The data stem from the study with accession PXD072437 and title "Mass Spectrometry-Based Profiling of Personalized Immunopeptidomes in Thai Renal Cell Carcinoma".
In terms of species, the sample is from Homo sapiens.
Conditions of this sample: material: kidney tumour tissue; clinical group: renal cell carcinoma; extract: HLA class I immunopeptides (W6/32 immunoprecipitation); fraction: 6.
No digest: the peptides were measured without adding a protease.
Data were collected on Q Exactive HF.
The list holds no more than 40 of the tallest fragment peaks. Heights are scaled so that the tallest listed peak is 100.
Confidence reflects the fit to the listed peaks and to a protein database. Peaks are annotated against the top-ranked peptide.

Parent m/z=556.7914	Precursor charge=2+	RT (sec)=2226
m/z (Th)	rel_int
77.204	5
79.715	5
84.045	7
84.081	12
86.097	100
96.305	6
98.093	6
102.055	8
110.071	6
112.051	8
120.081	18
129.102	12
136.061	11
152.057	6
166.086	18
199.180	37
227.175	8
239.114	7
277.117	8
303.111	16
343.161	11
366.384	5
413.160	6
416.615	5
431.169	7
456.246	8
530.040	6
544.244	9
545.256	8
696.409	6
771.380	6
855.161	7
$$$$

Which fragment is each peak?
{"immonium L/I": 86.10, "a2": 199.18, "y2": 303.11, "internal LDN": 343.16, "b4": 456.25, "y1-CH4SO": 102.06, "b2": 227.18, "immonium Q-NH3": 84.05, "y2-CH4SO": 239.11, "y3": 431.17, "y3-H2O": 413.16, "immonium H": 110.07, "y6": 771.38}

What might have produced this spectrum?
LLDNIIQHM(+15.99)
Conf.: 98%